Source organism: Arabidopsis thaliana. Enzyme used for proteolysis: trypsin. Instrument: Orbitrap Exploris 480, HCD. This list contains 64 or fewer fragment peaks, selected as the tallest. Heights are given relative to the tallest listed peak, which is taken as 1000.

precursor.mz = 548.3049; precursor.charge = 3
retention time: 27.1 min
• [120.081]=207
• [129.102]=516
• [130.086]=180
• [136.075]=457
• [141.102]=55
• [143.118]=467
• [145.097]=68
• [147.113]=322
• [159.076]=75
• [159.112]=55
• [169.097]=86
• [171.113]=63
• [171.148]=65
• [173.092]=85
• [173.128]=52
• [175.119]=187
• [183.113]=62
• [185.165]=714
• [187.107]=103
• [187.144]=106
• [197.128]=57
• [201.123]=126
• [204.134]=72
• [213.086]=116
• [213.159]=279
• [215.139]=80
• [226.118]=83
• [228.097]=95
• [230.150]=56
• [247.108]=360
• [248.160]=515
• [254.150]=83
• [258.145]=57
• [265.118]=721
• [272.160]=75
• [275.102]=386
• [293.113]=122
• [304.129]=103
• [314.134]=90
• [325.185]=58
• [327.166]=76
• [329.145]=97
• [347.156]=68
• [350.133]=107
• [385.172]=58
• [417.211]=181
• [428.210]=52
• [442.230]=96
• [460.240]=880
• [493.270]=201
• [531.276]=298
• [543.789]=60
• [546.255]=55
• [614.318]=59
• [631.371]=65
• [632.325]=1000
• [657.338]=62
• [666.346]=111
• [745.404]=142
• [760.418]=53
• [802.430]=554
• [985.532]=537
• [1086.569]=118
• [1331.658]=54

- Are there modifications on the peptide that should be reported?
  No, none to report.

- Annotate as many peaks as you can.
  147.113,y1 +K
631.371,y5
760.418,y6 +E
985.532,y8 +PQ
493.270,y8^2
1086.569,y9 +T
543.789,y9^2
1331.658,y12 +SSA
666.346,y12^2
213.159,b2 +LV
129.102,y1-18
130.086,y1-17
258.145,y4-17^2
614.318,y11-17^2
657.338,y12-18^2
185.165,a2
327.166,int. TPQ
347.156,int. SSAT

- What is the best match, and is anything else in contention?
  LVVSSATPQEVEQKK
Reliability: almost certain

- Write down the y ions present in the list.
  y1, y5, y6, y8, y9 and y12.

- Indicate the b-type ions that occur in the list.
  b2.